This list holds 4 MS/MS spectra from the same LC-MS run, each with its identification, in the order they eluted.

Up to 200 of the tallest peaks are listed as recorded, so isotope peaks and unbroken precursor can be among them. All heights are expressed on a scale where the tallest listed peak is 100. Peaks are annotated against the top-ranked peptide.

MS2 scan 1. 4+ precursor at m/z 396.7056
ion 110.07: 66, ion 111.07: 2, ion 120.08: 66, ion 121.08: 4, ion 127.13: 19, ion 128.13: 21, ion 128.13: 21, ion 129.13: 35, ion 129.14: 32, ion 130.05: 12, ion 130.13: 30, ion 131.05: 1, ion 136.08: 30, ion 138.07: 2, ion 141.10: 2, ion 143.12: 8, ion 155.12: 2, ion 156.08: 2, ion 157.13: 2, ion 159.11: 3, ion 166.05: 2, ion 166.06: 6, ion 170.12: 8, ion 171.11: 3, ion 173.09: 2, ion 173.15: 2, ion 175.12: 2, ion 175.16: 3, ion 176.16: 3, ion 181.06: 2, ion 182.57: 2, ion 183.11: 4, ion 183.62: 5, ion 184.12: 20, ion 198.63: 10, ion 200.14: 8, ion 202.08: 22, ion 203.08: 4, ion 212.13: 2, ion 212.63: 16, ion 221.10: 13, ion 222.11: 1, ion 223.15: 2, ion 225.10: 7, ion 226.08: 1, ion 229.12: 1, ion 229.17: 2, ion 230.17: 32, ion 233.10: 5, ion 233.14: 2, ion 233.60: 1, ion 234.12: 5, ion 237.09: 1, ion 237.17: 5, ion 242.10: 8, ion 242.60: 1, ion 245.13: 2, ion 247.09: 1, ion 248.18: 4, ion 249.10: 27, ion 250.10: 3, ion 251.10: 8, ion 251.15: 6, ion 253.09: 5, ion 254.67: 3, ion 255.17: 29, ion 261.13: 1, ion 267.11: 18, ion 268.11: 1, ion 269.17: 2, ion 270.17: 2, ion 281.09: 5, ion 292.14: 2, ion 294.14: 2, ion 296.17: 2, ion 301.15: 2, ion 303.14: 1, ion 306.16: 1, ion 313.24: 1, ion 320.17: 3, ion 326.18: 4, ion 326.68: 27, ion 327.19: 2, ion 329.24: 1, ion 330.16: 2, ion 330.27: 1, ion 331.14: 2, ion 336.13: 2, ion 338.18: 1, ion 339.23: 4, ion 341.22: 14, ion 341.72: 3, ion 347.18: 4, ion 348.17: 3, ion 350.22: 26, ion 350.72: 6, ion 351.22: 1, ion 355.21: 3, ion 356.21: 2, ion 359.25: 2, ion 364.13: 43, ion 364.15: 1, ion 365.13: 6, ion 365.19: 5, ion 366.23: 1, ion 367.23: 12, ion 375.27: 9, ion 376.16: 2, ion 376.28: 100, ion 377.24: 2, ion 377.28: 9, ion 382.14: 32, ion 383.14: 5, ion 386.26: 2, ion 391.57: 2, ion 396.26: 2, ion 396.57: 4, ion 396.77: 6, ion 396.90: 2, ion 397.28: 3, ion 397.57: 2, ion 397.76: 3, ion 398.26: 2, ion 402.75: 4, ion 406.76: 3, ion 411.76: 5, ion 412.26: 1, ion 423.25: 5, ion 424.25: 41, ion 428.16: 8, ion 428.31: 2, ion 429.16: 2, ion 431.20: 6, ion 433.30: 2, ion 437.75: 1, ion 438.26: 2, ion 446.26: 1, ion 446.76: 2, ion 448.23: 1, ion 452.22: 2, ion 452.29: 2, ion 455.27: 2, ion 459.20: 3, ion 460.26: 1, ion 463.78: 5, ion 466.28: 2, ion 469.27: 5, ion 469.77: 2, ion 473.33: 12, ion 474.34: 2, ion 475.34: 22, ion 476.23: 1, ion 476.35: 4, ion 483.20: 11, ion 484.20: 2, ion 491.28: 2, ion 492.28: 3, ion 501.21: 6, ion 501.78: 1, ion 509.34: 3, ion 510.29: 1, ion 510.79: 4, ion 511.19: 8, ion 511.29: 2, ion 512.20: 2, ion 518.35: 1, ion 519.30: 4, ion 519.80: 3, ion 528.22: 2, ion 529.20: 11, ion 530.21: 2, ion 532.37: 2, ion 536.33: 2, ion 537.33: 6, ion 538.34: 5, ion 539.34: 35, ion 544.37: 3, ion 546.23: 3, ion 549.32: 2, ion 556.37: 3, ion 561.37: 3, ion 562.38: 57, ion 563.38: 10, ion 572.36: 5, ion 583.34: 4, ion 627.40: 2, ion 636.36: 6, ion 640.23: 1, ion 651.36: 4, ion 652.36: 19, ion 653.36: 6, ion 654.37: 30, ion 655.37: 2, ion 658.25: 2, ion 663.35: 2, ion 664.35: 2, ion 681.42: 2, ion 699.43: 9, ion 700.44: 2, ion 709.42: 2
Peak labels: 376.28 (y1 +K(tmt)), 475.34 (y2 +V), 562.38 (y3 +S), 699.43 (y4 +H), 350.22 (y4^2), 406.76 (y5^2 +I), 463.78 (y6^2 +N), 267.11 (b2 +EH), 382.14 (b3 +D), 529.20 (b4 +F), 658.25 (b5 +E), 359.25 (y1-17), 544.37 (y3-18), 681.42 (y4-18), 341.22 (y4-18^2), 455.27 (y6-17^2), 519.30 (y7-18^2), 249.10 (b2-18), 364.13 (b3-18), 182.57 (b3-18^2), 511.19 (b4-18), 640.23 (b5-18), 546.23 (b9-18^2), 501.21 (a4), 223.15 (internal-IH-28), 225.10 (internal-HS), 251.15 (internal-IH), 253.09 (internal-HD), 320.17 (internal-IHS-18), 338.18 (internal-IHS), 365.19 (internal-NIH), 452.22 (internal-NIHS), 110.07 (H immonium), 120.08 (F immonium), 230.17 (whole tag), 127.13 (reporter), 128.13 (reporter), 128.13 (reporter), 129.13 (reporter), 129.14 (reporter), 130.13 (reporter), 111.07 (H immonium+i), 121.08 (F immonium+i), 250.10 (b2-18+i), 268.11 (b2+i), 341.72 (y4-18^2+i), 350.72 (y4^2+i), 351.22 (y4^2+2i), 365.13 (b3-18+i), 377.28 (y1+i), 383.14 (b3+i), 476.35 (y2+i), 512.20 (b4-18+i), 519.80 (y7-18^2+i), 530.21 (b4+i), 563.38 (y3+i), 700.44 (y4+i)
Leading candidate: EHDFENIHSVK(tmt)
Confidence in the match: high
Modifications: a TMT 6/10/11-plex tag on K11
Stretches of unproven order: E1-H2

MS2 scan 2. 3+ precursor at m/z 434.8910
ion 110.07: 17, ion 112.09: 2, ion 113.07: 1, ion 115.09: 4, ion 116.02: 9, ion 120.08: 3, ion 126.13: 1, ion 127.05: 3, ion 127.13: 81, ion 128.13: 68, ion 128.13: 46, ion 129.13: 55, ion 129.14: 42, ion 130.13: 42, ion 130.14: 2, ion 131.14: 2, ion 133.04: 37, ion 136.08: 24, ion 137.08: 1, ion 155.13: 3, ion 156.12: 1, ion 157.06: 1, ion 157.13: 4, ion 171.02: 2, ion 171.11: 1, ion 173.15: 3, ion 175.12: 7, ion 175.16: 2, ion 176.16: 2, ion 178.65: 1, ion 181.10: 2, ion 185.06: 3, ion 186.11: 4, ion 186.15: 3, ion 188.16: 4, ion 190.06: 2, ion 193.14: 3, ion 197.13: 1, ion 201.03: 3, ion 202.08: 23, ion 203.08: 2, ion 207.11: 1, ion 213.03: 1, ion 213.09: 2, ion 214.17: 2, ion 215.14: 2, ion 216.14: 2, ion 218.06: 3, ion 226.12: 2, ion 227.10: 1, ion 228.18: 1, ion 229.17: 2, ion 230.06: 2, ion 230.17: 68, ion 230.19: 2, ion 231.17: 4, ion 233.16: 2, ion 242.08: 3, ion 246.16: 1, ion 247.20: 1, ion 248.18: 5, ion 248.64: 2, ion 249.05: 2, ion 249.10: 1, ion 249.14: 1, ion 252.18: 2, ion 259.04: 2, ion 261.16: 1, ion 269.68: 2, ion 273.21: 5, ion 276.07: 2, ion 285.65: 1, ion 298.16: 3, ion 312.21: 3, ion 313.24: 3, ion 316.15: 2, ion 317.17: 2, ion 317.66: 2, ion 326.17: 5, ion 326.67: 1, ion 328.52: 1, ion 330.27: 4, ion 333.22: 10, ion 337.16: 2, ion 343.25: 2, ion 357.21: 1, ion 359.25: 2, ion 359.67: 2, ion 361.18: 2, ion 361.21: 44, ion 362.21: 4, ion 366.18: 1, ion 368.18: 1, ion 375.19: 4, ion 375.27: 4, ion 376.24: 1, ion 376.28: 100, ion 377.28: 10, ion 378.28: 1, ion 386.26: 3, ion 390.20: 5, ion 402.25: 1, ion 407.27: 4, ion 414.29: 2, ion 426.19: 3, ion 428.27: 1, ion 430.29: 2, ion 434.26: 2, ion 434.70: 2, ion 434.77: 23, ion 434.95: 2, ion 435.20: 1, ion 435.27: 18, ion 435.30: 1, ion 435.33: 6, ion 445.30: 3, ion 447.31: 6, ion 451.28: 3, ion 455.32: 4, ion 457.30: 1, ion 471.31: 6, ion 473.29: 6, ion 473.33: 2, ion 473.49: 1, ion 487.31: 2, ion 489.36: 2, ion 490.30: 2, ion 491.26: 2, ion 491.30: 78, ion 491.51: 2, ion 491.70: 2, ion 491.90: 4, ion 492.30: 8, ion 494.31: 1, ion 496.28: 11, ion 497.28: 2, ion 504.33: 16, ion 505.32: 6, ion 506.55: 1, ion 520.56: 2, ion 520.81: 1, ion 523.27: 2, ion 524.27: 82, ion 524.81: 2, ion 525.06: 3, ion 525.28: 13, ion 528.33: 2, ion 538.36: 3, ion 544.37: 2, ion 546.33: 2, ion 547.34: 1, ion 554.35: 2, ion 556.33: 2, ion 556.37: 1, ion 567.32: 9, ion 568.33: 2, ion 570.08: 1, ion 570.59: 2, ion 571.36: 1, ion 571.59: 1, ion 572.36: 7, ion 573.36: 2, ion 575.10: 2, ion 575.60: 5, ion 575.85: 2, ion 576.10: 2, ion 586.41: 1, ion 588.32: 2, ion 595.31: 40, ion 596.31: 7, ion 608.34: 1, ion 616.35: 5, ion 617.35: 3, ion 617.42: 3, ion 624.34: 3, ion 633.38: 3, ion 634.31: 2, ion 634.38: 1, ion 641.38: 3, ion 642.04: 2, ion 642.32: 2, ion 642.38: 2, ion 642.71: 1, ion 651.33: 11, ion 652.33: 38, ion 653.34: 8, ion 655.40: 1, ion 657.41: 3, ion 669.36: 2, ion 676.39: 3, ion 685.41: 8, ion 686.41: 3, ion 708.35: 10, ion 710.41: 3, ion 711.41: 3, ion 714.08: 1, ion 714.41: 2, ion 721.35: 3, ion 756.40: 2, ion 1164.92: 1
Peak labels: 376.28 (y1 +K(tmt)), 491.30 (y2 +D), 246.16 (y2^2), 651.33 (y3 +C(cam)), 326.17 (y3^2), 708.35 (y4 +G), 390.20 (y5^2 +A), 361.21 (b1 +(tmt)-M), 524.27 (b2 +Y), 595.31 (b3 +A), 652.33 (b4 +G), 359.25 (y1-17), 473.29 (y2-18), 634.31 (y3-17), 317.17 (y3-18^2), 333.22 (a1), 496.28 (a2), 567.32 (a3), 624.34 (a4), 190.06 (internal-GC(cam)-28), 218.06 (internal-GC(cam)), 276.07 (internal-C(cam)D), 133.04 (C(cam) immonium), 136.08 (Y immonium), 230.17 (whole tag), 126.13 (reporter), 127.13 (reporter), 128.13 (reporter), 128.13 (reporter), 129.13 (reporter), 129.14 (reporter), 130.13 (reporter), 130.14 (reporter), 131.14 (reporter), 137.08 (Y immonium+i), 231.17 (whole tag+i), 317.66 (y3-18^2+i), 326.67 (y3^2+i), 362.21 (b1+i), 377.28 (y1+i), 378.28 (y1+2i), 497.28 (a2+i), 525.28 (b2+i), 596.31 (b3+i), 653.34 (b4+i)
Leading candidate: (tmt)-MYAGC(cam)DK(tmt)
Confidence in the match: high
Modifications: a TMT 6/10/11-plex tag on the N-terminus, carbamidomethylation on C5 and a TMT 6/10/11-plex tag on K7
Stretches of unproven order: none

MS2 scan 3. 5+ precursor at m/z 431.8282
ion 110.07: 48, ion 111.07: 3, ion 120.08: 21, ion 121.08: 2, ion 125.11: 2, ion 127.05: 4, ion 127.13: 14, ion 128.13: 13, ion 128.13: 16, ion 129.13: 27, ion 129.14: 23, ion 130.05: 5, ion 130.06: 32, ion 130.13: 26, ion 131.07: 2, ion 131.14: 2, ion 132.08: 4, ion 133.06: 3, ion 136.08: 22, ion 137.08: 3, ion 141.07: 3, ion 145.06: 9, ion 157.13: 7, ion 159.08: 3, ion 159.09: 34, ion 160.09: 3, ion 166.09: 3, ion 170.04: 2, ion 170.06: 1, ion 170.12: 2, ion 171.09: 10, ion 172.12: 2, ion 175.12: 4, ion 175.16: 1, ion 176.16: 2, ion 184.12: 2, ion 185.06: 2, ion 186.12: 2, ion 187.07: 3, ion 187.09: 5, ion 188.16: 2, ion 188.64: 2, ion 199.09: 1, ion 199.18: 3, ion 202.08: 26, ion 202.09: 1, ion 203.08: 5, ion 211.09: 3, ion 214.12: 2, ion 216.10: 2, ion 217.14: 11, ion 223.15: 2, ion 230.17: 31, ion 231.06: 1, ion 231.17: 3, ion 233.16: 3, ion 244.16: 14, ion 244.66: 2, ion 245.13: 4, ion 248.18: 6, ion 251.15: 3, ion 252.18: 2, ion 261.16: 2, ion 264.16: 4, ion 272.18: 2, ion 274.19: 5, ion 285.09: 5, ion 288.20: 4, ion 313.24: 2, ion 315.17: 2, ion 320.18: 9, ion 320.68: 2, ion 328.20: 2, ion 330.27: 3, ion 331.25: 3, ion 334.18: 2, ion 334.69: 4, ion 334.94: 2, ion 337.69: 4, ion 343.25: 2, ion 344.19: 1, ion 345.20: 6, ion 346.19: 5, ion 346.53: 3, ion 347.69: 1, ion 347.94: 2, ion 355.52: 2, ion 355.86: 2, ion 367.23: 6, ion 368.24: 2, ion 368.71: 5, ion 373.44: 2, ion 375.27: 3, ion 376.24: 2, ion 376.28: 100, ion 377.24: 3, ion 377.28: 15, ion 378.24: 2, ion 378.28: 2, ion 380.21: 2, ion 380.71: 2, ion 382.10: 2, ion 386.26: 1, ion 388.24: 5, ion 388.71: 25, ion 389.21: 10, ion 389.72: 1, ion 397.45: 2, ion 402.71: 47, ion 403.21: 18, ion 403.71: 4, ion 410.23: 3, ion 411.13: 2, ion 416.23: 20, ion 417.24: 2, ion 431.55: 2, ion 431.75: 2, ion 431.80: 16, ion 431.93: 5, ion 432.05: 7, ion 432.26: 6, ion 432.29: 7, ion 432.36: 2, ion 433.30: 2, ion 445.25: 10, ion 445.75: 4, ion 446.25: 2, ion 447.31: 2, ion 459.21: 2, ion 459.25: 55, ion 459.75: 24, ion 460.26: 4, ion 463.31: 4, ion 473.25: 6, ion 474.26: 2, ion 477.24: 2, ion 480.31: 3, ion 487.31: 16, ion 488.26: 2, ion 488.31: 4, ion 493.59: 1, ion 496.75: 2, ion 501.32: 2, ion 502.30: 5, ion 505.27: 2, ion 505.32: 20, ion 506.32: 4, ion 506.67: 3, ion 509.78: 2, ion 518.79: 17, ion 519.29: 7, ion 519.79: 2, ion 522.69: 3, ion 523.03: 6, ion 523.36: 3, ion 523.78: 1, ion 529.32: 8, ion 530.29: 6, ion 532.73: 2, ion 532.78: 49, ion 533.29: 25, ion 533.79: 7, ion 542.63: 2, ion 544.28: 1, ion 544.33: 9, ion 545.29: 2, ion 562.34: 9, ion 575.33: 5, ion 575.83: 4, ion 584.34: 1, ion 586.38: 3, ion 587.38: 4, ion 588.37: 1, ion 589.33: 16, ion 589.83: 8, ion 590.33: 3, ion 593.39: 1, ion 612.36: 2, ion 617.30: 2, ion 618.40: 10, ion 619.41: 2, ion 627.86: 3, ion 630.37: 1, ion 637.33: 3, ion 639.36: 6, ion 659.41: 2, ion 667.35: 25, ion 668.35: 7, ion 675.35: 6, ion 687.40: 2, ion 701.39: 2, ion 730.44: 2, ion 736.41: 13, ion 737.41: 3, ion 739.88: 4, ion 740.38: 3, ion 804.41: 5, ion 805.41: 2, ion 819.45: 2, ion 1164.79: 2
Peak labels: 376.28 (y1 +K(tmt)), 188.64 (y1^2), 505.32 (y2 +E), 562.34 (y3 +G), 367.23 (b1 +(tmt)-H), 184.12 (b1^2), 530.29 (b2 +Y), 667.35 (b3 +H), 334.18 (b3^2), 804.41 (b4 +H), 402.71 (b4^2), 459.25 (b5^2 +L), 532.78 (b6^2 +F), 355.52 (b6^3), 589.33 (b7^2 +L), 739.88 (b9^2 +WD), 493.59 (b9^3), 487.31 (y2-18), 244.16 (y2-18^2), 544.33 (y3-18), 523.78 (b6-18^2), 502.30 (a2), 639.36 (a3), 159.08 (internal-GE-28), 187.07 (internal-GE), 223.15 (internal-HL-28), 231.06 (internal-DN(deam)), 233.16 (internal-LF-28), 251.15 (internal-HL), 261.16 (internal-LF), 110.07 (H immonium), 120.08 (F immonium), 136.08 (Y immonium), 159.09 (W immonium), 230.17 (whole tag), 127.13 (reporter), 128.13 (reporter), 128.13 (reporter), 129.13 (reporter), 129.14 (reporter), 130.13 (reporter), 131.14 (reporter), 111.07 (H immonium+i), 121.08 (F immonium+i), 137.08 (Y immonium+i), 160.09 (W immonium+i), 231.17 (whole tag+i), 244.66 (y2-18^2+i), 355.86 (b6^3+i), 368.24 (b1+i), 377.28 (y1+i), 378.28 (y1+2i), 403.21 (b4^2+i), 403.71 (b4^2+2i), 459.75 (b5^2+i), 460.26 (b5^2+2i), 488.31 (y2-18+i), 506.32 (y2+i), 533.29 (b6^2+i), 533.79 (b6^2+2i), 589.83 (b7^2+i), 590.33 (b7^2+2i), 668.35 (b3+i), 740.38 (b9^2+i), 805.41 (b4+i)
Leading candidate: (tmt)-HYHHLFLWDN(deam)GEK(tmt)
Confidence in the match: fairly high
Modifications: a TMT 6/10/11-plex tag on the N-terminus, deamidation on N10 and a TMT 6/10/11-plex tag on K13
Stretches of unproven order: W8-D9

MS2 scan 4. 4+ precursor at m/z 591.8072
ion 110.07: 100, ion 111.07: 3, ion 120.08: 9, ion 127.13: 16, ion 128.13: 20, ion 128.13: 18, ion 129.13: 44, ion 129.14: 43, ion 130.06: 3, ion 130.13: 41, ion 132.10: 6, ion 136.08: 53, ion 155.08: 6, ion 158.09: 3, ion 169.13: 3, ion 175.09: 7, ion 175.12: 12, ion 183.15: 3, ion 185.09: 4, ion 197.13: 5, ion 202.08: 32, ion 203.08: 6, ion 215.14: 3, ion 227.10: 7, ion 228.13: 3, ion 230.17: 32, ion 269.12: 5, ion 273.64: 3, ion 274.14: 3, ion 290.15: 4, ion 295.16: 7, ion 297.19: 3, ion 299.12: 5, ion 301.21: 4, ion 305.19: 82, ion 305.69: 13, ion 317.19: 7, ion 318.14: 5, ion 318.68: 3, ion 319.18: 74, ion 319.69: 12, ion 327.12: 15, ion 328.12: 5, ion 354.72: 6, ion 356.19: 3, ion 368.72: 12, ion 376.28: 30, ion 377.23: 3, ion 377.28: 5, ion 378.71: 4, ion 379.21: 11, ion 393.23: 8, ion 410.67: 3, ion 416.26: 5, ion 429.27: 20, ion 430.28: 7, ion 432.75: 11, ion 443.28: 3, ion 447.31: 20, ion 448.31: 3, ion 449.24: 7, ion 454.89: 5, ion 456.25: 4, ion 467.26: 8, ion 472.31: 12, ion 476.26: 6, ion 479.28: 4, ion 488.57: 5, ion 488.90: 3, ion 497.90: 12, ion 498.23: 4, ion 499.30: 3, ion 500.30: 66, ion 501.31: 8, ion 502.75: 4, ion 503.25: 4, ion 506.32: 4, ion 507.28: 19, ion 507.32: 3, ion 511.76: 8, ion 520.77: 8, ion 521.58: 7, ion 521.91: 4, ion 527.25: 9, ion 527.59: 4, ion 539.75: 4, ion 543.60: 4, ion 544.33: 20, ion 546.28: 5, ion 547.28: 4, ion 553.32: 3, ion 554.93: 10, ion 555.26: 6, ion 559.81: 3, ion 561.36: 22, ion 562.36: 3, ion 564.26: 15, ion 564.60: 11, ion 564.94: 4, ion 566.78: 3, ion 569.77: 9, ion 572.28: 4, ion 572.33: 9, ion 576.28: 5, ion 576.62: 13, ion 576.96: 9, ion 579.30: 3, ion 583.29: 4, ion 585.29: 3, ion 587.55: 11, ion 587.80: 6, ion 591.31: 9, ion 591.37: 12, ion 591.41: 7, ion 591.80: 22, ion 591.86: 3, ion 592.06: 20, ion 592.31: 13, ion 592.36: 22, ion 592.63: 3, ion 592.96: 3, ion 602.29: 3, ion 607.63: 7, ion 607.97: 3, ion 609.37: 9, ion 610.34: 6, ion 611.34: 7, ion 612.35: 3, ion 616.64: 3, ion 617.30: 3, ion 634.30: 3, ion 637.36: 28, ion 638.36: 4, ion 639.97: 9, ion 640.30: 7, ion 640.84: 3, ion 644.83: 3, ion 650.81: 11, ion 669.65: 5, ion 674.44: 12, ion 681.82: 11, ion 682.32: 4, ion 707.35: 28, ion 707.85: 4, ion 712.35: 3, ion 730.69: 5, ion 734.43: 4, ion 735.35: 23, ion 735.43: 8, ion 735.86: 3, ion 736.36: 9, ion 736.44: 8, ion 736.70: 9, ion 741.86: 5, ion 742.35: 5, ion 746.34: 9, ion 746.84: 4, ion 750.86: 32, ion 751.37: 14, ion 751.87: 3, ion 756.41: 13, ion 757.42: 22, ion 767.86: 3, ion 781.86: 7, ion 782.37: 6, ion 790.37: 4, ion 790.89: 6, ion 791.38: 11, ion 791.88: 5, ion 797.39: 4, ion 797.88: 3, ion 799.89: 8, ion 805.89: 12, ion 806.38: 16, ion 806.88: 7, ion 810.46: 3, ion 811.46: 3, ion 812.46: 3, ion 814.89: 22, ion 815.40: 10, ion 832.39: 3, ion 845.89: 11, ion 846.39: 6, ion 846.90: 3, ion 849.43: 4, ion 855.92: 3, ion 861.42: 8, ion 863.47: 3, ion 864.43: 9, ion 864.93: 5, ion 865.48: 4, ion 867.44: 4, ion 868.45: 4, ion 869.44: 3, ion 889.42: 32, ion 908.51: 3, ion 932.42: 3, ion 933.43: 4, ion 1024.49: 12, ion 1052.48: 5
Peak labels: 376.28 (y1 +K(tmt)), 447.31 (y2 +A), 561.36 (y3 +N), 674.44 (y4 +L), 585.29 (y8^2), 650.81 (y9^2 +M), 707.35 (y10^2 +I), 750.86 (y11^2 +S), 814.89 (y12^2 +Q), 864.43 (y13^2 +V), 301.21 (b1 +(tmt)-A), 429.27 (b2 +Q), 500.30 (b3 +A), 637.36 (b4 +H), 319.18 (b4^2), 736.44 (b5 +V), 368.72 (b5^2), 432.75 (b6^2 +Q), 476.26 (b7^2 +S), 681.82 (b10^2 +IME(ca)), 746.34 (b11^2 +E), 781.86 (b12^2 +A), 845.89 (b13^2 +Q), 544.33 (y3-17), 576.28 (y8-18^2), 741.86 (y11-18^2), 742.35 (y11-17^2), 805.89 (y12-18^2), 806.38 (y12-17^2), 855.92 (y13-17^2), 467.26 (b7-18^2), 472.31 (a3), 609.37 (a4), 587.55 (precursor-17^4), 591.80 (precursor^4), 228.13 (internal-VQ), 110.07 (H immonium), 230.17 (whole tag), 127.13 (reporter), 128.13 (reporter), 128.13 (reporter), 129.13 (reporter), 129.14 (reporter), 130.13 (reporter), 111.07 (H immonium+i), 319.69 (b4^2+i), 377.28 (y1+i), 448.31 (y2+i), 501.31 (b3+i), 562.36 (y3+i), 587.80 (precursor-17^4+i), 592.06 (precursor^4+i), 592.31 (precursor^4+2i), 638.36 (b4+i), 682.32 (b10^2+i), 707.85 (y10^2+i), 746.84 (b11^2+i), 751.37 (y11^2+i), 751.87 (y11^2+2i), 782.37 (b12^2+i), 806.88 (y12-17^2+i), 815.40 (y12^2+i), 846.39 (b13^2+i)
Leading candidate: (tmt)-AQAHVQSIMEEAQLNAK(tmt) and a calcium ion in place of two protons (+37.947 Da), position not fixed by the fragments
Confidence in the match: fairly high

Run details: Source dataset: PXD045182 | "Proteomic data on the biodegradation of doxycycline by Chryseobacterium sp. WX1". The sample originates from Chryseobacterium sp. P567. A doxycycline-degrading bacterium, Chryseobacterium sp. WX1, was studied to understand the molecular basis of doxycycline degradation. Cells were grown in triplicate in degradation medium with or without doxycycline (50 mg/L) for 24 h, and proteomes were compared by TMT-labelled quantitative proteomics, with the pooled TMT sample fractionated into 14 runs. Cells lysed in 8 M urea/1% SDS with sonication, BCA quantified, reduced, alkylated, digested; peptides TMT-labelled, pooled, fractionated by high-pH C18 UPLC; fractions analysed on Orbitrap Exploris 480. The sample: strain: WX1; material: cells; time: 24 h; medium: doxycycline degradation medium. Digested with trypsin. Fragmentation: HCD; instrument: Orbitrap Exploris 480.